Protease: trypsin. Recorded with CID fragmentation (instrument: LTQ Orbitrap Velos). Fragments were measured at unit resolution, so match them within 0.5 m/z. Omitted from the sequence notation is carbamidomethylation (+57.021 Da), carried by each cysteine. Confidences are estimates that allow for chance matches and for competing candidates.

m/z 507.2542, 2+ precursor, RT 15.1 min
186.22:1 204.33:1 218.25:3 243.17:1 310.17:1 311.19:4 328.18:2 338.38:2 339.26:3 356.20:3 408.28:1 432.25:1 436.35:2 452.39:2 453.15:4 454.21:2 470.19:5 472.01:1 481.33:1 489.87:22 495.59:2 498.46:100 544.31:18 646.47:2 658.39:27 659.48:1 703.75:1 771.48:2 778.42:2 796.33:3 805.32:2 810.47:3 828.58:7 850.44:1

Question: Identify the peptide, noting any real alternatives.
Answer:
1) ANGLNPNDAK (prob. 0.99)

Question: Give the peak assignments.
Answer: 218.25: y2, 338.38: b4-H2O, 339.26: b4-NH3, 356.20: b4, 453.15: b5-NH3, 470.19: b5, 498.46: precursor-H2O++, 544.31: y5, 658.39: y6, 659.48: y6 isotope, 796.33: b8, 810.47: y8-H2O, 828.58: y8

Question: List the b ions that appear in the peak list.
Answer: b4, b5 and b8.